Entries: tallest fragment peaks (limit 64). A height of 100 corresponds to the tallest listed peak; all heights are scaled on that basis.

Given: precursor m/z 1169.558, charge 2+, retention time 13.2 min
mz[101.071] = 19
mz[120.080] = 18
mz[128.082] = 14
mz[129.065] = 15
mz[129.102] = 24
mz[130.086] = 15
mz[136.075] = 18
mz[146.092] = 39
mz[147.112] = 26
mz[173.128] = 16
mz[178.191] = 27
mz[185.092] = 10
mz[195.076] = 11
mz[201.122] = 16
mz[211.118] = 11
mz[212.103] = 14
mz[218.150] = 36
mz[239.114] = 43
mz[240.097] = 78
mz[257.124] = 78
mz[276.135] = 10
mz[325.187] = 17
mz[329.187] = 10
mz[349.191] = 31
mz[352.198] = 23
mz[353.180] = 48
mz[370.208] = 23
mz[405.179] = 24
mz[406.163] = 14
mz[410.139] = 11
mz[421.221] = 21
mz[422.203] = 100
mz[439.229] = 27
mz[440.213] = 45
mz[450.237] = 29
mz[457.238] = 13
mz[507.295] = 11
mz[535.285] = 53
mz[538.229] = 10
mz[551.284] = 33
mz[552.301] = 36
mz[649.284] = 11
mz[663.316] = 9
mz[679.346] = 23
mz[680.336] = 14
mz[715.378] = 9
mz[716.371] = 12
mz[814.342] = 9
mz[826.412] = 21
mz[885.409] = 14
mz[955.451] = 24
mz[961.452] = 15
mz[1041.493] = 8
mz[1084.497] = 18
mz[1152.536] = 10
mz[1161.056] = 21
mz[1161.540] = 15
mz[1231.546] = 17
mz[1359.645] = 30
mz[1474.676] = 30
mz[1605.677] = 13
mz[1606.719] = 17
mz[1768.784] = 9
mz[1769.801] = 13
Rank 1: QQLSLYMDKFEEFQTTMAK [high, 99%]
Modifications: none
Formula: C104H160N24O33S2
Monoisotopic mass: 2337.1021 Da
Residues the ladder does not order: Y6-M7
Peak annotations: 101.071 a1, 120.080 immonium F, 129.102 y1-H2O, 130.086 y1-NH3, 136.075 immonium Y, 147.112 y1, 201.122 y2-NH3, 218.150 y2, 239.114 b2-H2O, 240.097 b2-NH3, 257.124 b2, 276.135 internal FQ, 349.191 y3, 352.198 b3-H2O, 353.180 b3-NH3, 370.208 b3, 405.179 internal EFQ, 410.139 internal YMD, 439.229 b4-H2O, 440.213 b4-NH3, 450.237 y4, 457.238 b4, 538.229 internal YMDK, 551.284 y5, 679.346 y6, 680.336 y11 2+, 715.378 b6-H2O, 716.371 b6-NH3, 826.412 y7, 885.409 b14-H2O 2+, 955.451 y8, 961.452 b8-H2O, 1041.493 y17 2+, 1084.497 y9, 1161.056 prec-NH3 2+, 1231.546 y10, 1359.645 y11, 1474.676 y12, 1768.784 y14, 1769.801 b14-H2O

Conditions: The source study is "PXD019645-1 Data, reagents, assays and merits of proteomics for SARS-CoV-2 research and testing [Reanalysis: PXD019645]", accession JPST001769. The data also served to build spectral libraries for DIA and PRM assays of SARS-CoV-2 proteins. Protease used: trypsin. Note that the instrument was Orbitrap Fusion Lumos.